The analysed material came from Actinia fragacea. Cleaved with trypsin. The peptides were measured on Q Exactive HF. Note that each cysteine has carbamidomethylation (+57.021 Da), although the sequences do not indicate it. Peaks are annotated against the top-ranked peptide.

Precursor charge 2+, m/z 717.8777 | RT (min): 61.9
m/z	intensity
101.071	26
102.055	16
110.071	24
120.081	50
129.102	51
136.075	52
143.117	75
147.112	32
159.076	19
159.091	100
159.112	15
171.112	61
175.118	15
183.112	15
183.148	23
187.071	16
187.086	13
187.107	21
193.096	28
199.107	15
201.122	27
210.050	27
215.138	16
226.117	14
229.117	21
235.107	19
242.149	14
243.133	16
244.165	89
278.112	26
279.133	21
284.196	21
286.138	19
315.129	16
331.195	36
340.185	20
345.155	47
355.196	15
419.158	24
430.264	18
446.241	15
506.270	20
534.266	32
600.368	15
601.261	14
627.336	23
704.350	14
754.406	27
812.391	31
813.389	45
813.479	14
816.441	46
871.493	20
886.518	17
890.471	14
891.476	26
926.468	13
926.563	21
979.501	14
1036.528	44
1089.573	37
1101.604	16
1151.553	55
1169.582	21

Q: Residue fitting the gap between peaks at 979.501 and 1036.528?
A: The distance between the peaks is 57.027, which fits the residue mass of glycine (G), 57.021.

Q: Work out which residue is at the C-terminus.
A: Residue: lysine (K).

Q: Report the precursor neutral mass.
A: Mass (neutral) 1433.741 Da, computed as (m/z − 1.00728) × 2.

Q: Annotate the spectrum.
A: 147.112 y1 | 244.165 y2 | 430.264 y4 | 600.368 y6 | 816.441 y8 | 979.501 y9 | 1036.528 y10 | 1151.553 y11 | 171.112 b2 | 284.196 b3 | 129.102 y1-H2O | 143.117 a2 | 286.138 int. LDG | 136.075 Y immonium

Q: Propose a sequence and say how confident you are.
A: GLLDGYTDGLSVPK (0.98)

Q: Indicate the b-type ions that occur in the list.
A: b2 and b3.

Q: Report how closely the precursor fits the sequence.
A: The theoretical value, m/z 717.8774, yields a relative error of +0.4 ppm.

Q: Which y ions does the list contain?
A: y1, y2, y4, y6, y8, y9, y10 and y11.

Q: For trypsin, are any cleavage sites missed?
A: None present.